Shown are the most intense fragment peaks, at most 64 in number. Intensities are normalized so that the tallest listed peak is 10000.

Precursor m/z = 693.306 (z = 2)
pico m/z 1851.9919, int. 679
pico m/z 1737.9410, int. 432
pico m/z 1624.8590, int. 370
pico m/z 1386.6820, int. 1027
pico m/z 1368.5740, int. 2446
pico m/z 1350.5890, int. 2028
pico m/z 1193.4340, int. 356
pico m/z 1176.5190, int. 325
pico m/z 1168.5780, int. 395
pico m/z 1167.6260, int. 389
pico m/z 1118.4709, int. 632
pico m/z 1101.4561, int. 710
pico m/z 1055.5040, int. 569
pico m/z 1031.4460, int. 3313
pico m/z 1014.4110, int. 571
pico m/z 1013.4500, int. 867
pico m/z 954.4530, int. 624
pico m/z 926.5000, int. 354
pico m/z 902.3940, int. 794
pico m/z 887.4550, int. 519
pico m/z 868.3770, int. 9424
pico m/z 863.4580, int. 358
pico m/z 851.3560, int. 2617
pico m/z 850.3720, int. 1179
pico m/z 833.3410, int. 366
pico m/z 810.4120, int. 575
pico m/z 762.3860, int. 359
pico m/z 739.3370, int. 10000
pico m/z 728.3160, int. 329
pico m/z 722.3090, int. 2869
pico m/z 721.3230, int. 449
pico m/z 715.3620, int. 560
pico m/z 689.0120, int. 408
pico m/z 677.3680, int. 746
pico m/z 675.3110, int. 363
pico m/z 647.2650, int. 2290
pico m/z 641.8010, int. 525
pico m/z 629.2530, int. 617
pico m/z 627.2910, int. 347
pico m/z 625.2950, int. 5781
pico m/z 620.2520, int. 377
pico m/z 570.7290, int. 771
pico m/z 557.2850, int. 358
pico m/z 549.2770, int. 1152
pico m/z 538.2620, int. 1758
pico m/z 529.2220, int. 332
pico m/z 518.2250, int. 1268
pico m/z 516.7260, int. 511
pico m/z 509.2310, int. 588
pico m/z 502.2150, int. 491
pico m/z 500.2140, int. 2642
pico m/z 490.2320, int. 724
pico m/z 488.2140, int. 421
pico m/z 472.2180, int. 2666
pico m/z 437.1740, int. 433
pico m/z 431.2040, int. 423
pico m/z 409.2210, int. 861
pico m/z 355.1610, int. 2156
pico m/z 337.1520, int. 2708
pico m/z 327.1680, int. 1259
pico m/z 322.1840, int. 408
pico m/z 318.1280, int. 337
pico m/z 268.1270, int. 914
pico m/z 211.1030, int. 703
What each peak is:
b3 268.1270
y2 322.1840
a4 327.1680
b4-H2O 337.1520
b4 355.1610
y3 409.2210
a5 490.2320
b5-H2O 500.2140
b5 518.2250
y4 538.2620
y5 625.2950
b6-H2O 629.2530
b6 647.2650
y6-H2O 721.3230
y6-NH3 722.3090
y6 739.3370
y7-H2O 850.3720
y7-NH3 851.3560
y7 868.3770
y8-H2O 1013.4500
y8-NH3 1014.4110
y8 1031.4460
y9-NH3 1101.4561
y9 1118.4709
Best hit: IN(-nh3)GSYENSESFR
How sure: 70%
Observed mass: 1384.597 Da

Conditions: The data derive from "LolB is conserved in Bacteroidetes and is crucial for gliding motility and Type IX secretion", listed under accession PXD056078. The specimen is from Flavobacterium johnsoniae. Proteolysis: trypsin. The data come from timsTOF Pro.